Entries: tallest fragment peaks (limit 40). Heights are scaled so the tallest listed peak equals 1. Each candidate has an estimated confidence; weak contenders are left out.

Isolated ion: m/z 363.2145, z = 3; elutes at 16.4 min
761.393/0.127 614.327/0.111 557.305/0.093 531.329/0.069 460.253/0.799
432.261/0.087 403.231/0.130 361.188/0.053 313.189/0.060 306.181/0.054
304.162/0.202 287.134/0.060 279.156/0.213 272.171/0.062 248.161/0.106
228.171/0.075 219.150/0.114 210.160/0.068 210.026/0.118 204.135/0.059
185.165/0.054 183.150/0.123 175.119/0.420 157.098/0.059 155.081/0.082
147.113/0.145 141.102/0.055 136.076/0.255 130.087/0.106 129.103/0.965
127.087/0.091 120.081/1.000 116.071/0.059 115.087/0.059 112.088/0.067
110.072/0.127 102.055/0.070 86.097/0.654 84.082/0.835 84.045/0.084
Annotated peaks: y1 175.119 | y2 304.162 | y3 403.231 | y4 460.253 | y5 557.305 | y5^2 279.156 | y6 614.327 | y7 761.393 | b2 228.171 | b5 531.329 | y2-NH3 287.134 | b2-H2O 210.160 | b6-NH3^2 306.181 | GP-CO internal 127.087 | GV-CO internal 129.103 | GP internal 155.081 | GV internal 157.098 | KVFG internal 432.261 | Imm-E-H2O 84.045 | Imm-K-NH3 84.082 | Imm-E 102.055 | Imm-R-NH3 112.088 | Imm-F 120.081
Plausible peptides:
  VKVFGPGVER	0.98
Modified residues: none; Calculated monoisotopic mass: 1086.6186 Da; Share of listed intensity explained: 72%; Bond coverage: 8 of 9; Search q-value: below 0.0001; Taxon: Mus musculus

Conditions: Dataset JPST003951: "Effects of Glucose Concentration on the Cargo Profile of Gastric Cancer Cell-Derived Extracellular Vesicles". The analysed material came from Mus musculus. The study asks how glucose availability shapes the cargo of extracellular vesicles released by gastric cancer cells. GAN-KP mouse gastric cancer cells were cultured in normal glucose, high glucose or long-term high glucose (a model of chronic diabetes), and EVs from the conditioned media were profiled by proteomics and transcriptomics. Cleavage enzyme: trypsin. Spectrometer: Q Exactive.